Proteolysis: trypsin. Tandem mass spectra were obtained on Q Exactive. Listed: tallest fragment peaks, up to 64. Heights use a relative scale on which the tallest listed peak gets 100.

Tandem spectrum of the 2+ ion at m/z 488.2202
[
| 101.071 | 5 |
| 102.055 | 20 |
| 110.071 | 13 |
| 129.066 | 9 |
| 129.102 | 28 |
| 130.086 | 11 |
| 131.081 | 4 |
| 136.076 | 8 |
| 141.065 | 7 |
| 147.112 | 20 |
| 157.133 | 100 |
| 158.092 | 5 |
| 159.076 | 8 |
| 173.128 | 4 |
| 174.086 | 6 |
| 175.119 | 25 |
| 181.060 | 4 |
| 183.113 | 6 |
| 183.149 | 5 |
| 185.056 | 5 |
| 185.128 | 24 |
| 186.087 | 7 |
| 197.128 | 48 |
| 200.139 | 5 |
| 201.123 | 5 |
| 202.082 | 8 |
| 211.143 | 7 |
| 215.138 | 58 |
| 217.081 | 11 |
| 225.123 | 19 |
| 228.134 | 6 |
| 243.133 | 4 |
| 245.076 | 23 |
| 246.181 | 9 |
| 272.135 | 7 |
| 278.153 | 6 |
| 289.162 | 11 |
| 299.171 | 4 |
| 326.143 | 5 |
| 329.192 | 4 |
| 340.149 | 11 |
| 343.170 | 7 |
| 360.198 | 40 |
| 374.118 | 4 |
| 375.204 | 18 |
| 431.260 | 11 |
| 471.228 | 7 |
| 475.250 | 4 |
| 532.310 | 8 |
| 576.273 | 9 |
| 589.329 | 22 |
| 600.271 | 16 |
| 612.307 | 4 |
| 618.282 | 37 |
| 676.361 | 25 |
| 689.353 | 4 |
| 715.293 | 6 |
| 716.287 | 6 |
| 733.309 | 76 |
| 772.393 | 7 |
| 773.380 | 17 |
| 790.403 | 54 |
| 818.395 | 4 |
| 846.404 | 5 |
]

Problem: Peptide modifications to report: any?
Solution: No.

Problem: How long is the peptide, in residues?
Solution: Peptide length = 8 residues.

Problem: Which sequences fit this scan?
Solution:
  ELDEEANR (99%)

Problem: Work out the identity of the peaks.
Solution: 102.055: a1, 158.092: y1-17, 175.119: y1, 215.138: a2, 225.123: b2-18, 243.133: b2, 272.135: y2-17, 289.162: y2, 340.149: b3-18, 343.170: y3-17, 360.198: y3, 374.118: internal DEE, 471.228: y4-18, 600.271: y5-18, 618.282: y5, 715.293: y6-18, 716.287: y6-17, 733.309: y6

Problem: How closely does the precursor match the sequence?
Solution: Since the calculated m/z is 488.2225, the error works out to -4.8 ppm.